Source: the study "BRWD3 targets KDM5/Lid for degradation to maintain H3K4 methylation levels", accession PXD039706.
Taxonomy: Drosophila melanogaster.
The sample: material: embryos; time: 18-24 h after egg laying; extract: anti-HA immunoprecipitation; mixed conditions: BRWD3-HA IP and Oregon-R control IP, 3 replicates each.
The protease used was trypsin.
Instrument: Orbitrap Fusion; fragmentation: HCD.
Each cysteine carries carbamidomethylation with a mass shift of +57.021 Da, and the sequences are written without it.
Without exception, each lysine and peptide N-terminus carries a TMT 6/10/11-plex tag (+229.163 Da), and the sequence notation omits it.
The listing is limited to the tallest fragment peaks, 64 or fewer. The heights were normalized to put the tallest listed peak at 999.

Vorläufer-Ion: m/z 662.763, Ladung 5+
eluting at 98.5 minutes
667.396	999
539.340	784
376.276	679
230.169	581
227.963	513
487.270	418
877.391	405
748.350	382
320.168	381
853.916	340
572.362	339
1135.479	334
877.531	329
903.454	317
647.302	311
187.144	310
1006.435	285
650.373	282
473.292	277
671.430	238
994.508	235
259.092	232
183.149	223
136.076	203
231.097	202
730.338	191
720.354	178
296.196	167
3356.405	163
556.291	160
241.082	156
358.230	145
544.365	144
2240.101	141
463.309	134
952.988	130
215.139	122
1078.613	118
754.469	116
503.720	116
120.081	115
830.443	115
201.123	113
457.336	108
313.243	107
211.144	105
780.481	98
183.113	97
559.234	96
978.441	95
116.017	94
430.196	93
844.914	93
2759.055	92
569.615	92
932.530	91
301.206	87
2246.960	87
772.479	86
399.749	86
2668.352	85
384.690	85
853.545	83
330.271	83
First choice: AGECTEEEVDKVVTIISNPLQYK
Probability: 0.99
Could also be: nothing close
Mods: only the fixed ones | Formula: C137[13C]12H244N31[15N]3O47S | Theoretical neutral mass: 3308.7782 Da | Observed mass: 3308.779 Da | Residues whose order the peaks leave open: V9-K11, T14-I16, S17-N18
Ion assignments:
imm Y	136.08
internal VT-H2O	183.11
internal PL-CO	183.15
internal TI-CO	187.14
internal VT	201.12
internal PL	211.14
internal TI	215.14
intact tag	230.17
internal TE	231.10
internal EE-H2O	241.08
internal EE	259.09
b(1)	301.21
b(2)	358.23
y(1)	376.28
internal KV	457.34
internal DK	473.29
b(3)	487.27
y(2)	539.34
internal VDK	572.36
b(4)	647.30
y(3)-NH3	650.37
y(3)	667.40
internal VDKV	671.43
a(5)	720.35
b(5)-H2O	730.34
b(5)	748.35
y(4)	780.48
b(11)-H2O(2+)	844.91
b(11)(2+)	853.92
b(6)	877.39
y(5)	877.53
b(12)(2+)	903.45
b(13)(2+)	952.99
a(7)	978.44
b(14)-H2O(2+)	994.51
b(7)	1006.44
y(7)	1078.61
b(8)	1135.48